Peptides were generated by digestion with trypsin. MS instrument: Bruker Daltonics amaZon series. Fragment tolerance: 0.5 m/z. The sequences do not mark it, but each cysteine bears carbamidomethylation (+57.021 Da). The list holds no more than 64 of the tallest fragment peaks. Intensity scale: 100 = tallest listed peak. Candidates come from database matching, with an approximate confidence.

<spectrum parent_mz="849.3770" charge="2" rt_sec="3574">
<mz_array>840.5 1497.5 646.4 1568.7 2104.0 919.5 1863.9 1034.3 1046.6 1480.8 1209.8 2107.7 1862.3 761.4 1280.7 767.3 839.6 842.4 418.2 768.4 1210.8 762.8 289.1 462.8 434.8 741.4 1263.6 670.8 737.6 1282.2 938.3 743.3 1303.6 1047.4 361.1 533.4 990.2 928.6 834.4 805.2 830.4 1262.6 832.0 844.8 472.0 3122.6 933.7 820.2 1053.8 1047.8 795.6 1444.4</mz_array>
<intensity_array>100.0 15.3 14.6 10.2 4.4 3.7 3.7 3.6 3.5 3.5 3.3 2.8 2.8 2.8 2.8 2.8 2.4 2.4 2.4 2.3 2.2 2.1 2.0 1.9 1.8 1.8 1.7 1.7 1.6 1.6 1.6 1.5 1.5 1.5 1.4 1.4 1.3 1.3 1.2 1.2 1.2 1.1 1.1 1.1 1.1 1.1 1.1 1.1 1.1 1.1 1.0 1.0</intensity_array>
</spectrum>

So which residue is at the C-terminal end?
Lysine (K)

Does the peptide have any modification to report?
No, none to report.

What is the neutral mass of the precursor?
Multiplying (m/z − 1.00728) by 2 gives a neutral mass of 1696.739 Da.

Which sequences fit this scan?
EACKYDAVDLDAEAK (firm)

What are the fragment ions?
361.1 b(3); 418.2 y(4); 533.4 y(5); 646.4 y(6); 743.3 y(7)-18; 761.4 y(7); 767.3 b(6); 840.5 parent-18^2; 842.4 y(8)-18; 919.5 b(8)-18; 1034.3 b(9)-18; 1046.6 y(10); 1209.8 y(11); 1210.8 y(11) iso1; 1262.6 b(11)-18; 1280.7 b(11); 1497.5 y(13); 1568.7 y(14)

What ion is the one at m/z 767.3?
m/z 767.3, ion b(6), the first 6 residues (EACKYD), charge 1+.

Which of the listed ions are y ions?
y4, y5, y6, y7, y10, y11, y13 and y14.

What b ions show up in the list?
b3, b6 and b11.

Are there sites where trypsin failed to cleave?
Yes; the enzyme missed 1, after K4.